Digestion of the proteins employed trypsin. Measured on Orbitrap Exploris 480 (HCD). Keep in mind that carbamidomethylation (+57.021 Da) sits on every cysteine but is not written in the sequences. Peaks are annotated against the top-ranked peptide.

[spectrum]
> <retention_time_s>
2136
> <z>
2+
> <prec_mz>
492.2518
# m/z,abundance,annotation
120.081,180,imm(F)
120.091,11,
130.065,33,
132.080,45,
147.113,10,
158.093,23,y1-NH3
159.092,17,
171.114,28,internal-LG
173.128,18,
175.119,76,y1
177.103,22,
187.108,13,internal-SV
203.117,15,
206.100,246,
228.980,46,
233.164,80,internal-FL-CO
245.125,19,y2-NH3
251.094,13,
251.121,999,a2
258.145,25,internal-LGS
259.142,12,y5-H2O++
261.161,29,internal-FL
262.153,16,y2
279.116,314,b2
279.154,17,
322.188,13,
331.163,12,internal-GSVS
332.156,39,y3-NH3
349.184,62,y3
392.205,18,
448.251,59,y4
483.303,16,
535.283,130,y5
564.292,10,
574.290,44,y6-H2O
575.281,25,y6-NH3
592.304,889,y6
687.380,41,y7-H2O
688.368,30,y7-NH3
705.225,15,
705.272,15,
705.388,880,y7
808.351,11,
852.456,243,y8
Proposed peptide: MFLGSVSSR 0.99
Modifications: none | Monoisotopic mass: 982.4906 Da | Precursor error: -1.6 ppm | Matched intensity: 88% | Bond coverage: 8 of 8 | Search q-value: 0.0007 | Precursor neutral mass: 982.489 Da